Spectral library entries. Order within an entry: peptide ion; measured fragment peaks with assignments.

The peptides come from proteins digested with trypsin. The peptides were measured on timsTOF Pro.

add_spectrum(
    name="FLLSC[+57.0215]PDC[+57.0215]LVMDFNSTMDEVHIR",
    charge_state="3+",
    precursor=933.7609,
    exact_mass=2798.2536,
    mz=[233.163, 261.156, 288.198, 374.246, 389.150, 425.259, 450.224, 458.202, 461.272, 478.303, 486.199, 508.221, 524.329, 530.301, 544.263, 553.754, 575.294, 576.280, 584.262, 593.309, 601.785, 603.286, 621.303, 653.370, 715.249, 716.299, 727.325, 733.263, 768.398, 779.375, 779.848, 780.333, 831.336, 848.901, 899.434, 978.400, 984.451, 1000.488, 1041.460, 1087.511, 1093.437, 1106.502, 1202.557, 1205.563, 1206.588, 1348.630, 1395.210, 1428.620, 1464.653, 1594.696, 1968.877, 2142.916, 2160.932, 2178.954, 2321.963, 2338.990, 2341.962, 2407.998, 2426.017, 2521.105, 2539.100, 2654.195, 2782.261, 2799.266],
    I=[4, 15, 3, 3, 2, 8, 2, 2, 10, 3, 10, 5, 5, 2, 4, 3, 2, 3, 9, 5, 3, 6, 10, 3, 2, 2, 5, 6, 5, 3, 3, 7, 10, 2, 12, 3, 3, 6, 2, 10, 2, 5, 2, 4, 3, 7, 4, 3, 4, 10, 2, 5, 11, 100, 5, 43, 6, 6, 60, 5, 69, 2, 3, 22],
    assignment=["a2", "b2", "y2", "b3", "DC[+57.0215]L internal", "y3", "y7^2", "LSC[+57.0215]P internal", "b4", "", "PDC[+57.0215]L internal", "", "y4", "", "y9^2", "", "", "", "", "a5", "", "b5-H2O", "b5", "y5", "", "", "", "", "y6", "", "", "", "", "", "y7", "", "", "y8", "y17^2", "y9", "", "b9", "", "b10", "", "y11", "", "", "", "y13", "", "", "y18-H2O", "y18", "y19-NH3", "y19", "", "y20-H2O", "y20", "y21-H2O", "y21", "", "", "precursor"]
)
Match probability: 99%

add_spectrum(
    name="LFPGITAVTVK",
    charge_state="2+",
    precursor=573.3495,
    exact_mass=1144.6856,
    mz=[231.075, 233.168, 234.179, 246.179, 272.159, 294.118, 310.172, 311.681, 325.222, 334.175, 338.189, 343.195, 347.228, 355.194, 364.644, 366.235, 369.213, 408.228, 412.253, 414.270, 422.240, 430.194, 434.769, 440.250, 445.155, 446.298, 455.267, 511.322, 517.331, 525.302, 526.304, 539.317, 543.259, 551.325, 600.338, 618.375, 622.352, 624.368, 640.364, 678.359, 721.417, 731.460, 770.477, 787.393, 788.486, 885.534, 885.557, 886.445, 989.541, 1216.412, 1260.222, 1265.311, 1284.296, 1285.028, 1293.757, 1329.501, 1334.000, 1345.525, 1385.022, 1424.793, 1443.562, 1559.252, 1579.913, 1680.971],
    I=[8, 9, 10, 8, 11, 13, 8, 9, 7, 8, 8, 8, 21, 13, 12, 10, 27, 10, 25, 8, 23, 9, 8, 35, 10, 12, 8, 11, 13, 8, 11, 31, 8, 9, 10, 36, 19, 15, 48, 8, 8, 13, 10, 9, 100, 90, 26, 11, 8, 9, 10, 10, 8, 8, 10, 8, 8, 8, 10, 8, 9, 8, 9, 9],
    assignment=["", "", "", "y2", "GIT internal", "", "", "", "", "", "", "GITA internal", "y3", "", "", "y7^2", "PGIT internal", "", "", "", "", "", "", "PGITA internal", "", "y4", "", "", "y5", "", "", "PGITAV internal", "", "", "", "y6", "", "", "", "", "", "y7", "y8-H2O", "", "y8", "y9", "", "", "", "", "", "", "", "", "", "", "", "", "", "", "", "", "", ""]
)
Match probability: 99%